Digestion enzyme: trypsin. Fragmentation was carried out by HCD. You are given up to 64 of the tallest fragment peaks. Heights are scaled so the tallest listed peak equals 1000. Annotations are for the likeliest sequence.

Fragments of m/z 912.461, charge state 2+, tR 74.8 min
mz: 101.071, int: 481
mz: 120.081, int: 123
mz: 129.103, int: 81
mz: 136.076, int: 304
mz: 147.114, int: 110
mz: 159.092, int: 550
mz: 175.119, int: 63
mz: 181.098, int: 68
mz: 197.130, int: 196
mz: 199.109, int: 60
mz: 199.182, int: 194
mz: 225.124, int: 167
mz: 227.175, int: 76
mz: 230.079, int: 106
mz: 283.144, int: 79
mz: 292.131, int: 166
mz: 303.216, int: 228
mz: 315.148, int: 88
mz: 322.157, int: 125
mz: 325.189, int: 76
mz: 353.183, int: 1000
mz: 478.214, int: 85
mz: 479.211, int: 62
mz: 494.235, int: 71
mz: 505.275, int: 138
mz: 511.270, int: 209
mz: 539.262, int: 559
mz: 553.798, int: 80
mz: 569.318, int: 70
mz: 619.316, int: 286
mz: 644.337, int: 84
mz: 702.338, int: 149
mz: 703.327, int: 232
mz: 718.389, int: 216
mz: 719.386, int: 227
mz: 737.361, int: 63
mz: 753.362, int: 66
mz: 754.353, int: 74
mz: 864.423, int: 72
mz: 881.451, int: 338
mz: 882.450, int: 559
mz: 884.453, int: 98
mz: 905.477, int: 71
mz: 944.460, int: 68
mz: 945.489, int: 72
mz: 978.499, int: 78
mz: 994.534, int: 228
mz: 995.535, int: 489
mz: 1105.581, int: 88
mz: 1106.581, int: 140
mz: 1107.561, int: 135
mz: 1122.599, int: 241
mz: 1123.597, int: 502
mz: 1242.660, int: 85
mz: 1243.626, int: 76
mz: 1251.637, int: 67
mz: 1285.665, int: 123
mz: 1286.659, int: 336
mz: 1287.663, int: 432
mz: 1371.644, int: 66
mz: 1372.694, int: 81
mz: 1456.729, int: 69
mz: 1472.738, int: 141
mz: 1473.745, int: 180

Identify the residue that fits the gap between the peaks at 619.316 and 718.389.
A residue mass of 99.068, that of valine (V), matches the observed gap of 99.073.

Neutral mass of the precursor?
1822.907 Da, where the mass equals 2 times (m/z − 1.00728).

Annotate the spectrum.
147.114 = y1 +K | 303.216 = y2 +R | 505.275 = y4 +SD | 619.316 = y5 +N | 718.389 = y6 +V | 881.451 = y7 +Y | 994.534 = y8 +L | 1122.599 = y9 +Q | 1285.665 = y10 +Y | 225.124 = b2 +[-17.0265]-QI | 353.183 = b3 +Q | 539.262 = b4 +W | 129.103 = y1-H2O | 864.423 = y7-NH3 | 1105.581 = y9-NH3 | 197.130 = a2 | 325.189 = a3 | 511.270 = a4 | 292.131 = int. YQ | 315.148 = int. QW | 478.214 = int. QWY | 101.071 = imm. Q | 136.076 = imm. Y | 159.092 = imm. W

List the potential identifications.
[-17.0265]-QIQWYQLYVNSDRK
Confidence: 0.99
Next best: none in contention

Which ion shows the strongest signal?
m/z: 353.183 | Ion: b3 | Description: the first 3 residues (QIQ), charge 1+

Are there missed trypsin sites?
Missed sites: 1, after R13.

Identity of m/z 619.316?
Peak m/z 619.316 -> y5: the last 5 residues (NSDRK), charge 1+.

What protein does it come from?
L-lactate dehydrogenase (cytochrome) (CYB2, P00175), residues 327 to 340.